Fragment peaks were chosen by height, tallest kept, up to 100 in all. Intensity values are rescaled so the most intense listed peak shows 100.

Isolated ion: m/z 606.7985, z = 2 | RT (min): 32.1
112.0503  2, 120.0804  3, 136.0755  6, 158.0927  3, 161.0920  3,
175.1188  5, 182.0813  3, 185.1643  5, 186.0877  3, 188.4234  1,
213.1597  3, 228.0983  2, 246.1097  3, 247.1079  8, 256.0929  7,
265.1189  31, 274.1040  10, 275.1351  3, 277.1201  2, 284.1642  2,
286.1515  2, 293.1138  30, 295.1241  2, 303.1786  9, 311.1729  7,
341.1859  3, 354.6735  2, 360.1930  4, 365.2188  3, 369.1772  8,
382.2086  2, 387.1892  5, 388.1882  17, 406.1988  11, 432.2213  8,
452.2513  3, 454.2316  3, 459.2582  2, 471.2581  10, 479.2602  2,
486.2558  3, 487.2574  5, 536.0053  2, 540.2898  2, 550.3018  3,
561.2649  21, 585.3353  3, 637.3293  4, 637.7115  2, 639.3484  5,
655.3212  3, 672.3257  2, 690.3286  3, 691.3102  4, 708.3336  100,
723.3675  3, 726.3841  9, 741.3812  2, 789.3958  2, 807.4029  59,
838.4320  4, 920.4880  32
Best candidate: EYLVFEEQR [very high]
Mods: none
Calculated monoisotopic mass: 1211.5823 Da
Error: +0.2 ppm
Matched intensity: 71%
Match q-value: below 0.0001
Organism: Ferrimicrobium acidiphilum
Observed mass: 1211.582 Da
Peaks accounted for:
175.1188	y1
303.1786	y2
432.2213	y3
561.2649	y4
708.3336	y5
354.6735	y5^2
807.4029	y6
920.4880	y7
293.1138	b2
406.1988	b3
158.0927	y1-NH3
286.1515	y2-NH3
690.3286	y5-H2O
691.3102	y5-NH3
789.3958	y6-H2O
388.1882	b3-H2O
487.2574	b4-H2O
265.1189	a2
185.1643	int. LV-CO
213.1597	int. LV
277.1201	int. FE
120.0804	Imm-F
136.0755	Imm-Y

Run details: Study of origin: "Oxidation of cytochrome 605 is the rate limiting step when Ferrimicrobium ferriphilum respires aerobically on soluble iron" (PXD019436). organism=Ferrimicrobium acidiphilum DSM 19497. Experimental condition: strain: DSM 19497; material: cells. Protein digestion was performed with trypsin. For these measurements the instrument was Orbitrap Fusion and fragmentation was done by HCD.